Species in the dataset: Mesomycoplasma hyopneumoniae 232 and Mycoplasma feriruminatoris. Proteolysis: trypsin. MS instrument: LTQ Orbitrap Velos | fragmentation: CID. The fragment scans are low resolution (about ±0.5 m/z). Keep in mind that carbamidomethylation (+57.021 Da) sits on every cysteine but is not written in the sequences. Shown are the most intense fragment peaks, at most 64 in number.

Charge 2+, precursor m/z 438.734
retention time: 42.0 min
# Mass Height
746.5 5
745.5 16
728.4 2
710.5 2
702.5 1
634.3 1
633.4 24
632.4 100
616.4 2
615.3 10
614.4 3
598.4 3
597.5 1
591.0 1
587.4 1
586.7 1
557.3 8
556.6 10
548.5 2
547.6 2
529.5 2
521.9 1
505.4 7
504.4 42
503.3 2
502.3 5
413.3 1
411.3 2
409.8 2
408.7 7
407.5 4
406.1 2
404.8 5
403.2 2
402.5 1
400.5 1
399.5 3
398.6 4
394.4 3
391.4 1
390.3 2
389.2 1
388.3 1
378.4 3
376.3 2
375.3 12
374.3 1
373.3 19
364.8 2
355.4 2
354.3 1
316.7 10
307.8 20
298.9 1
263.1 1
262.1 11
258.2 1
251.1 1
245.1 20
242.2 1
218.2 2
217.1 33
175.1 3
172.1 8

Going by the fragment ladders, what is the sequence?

With a charge of 2+, the precursor at m/z 438.734 amounts to 875.453 Da as a neutral molecule.

The y series is read from the C-terminus and starts from water plus a proton (19.018):
y1 175.1: +156.1 = R
y2 262.1: +87.0 = S
y3 375.3: +113.2 = L/I
y4 504.4: +129.1 = E
y5 632.4: +128.0 = K/Q
y6 745.5: +113.1 = L/I
What is left from the last y ion to MH+: 131.0 = M

b-ion series, N-terminus onward, starting at 1.007 (a proton):
b2 245.1: +244.1 = tentatively D + E, or F + P, or L/I + M, or M(+15.99) + P, order unknown
b4 502.3: +257.2 = tentatively A + W, or C(+57.02) + P, or E + K/Q, or R + T, order unknown
b5 615.3: +113.0 = L/I
The last b ion falls 243.2 short of MH+ minus water, which corresponds to tentatively D + K/Q, or E + N, or G + W, or R + S, order unknown

Sequence matched: MLQELSR (theoretical mass 875.453 Da). The ladders do not distinguish L from I or K from Q.

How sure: near certain, 99%
Peak assignments:
175.1  y1+
217.1  a2+
245.1  b2+
262.1  y2+
307.8  y5-H2O++
316.7  y5++
373.3  b3+ or y6++
375.3  y3+
376.3  y3+ iso1
502.3  b4+
503.3  b4+ iso1
504.4  y4+
505.4  y4+ iso1
598.4  b5-NH3+
614.4  y5-H2O+
615.3  b5+
616.4  b5+ iso1
632.4  y5+
633.4  y5+ iso1
745.5  y6+
746.5  y6+ iso1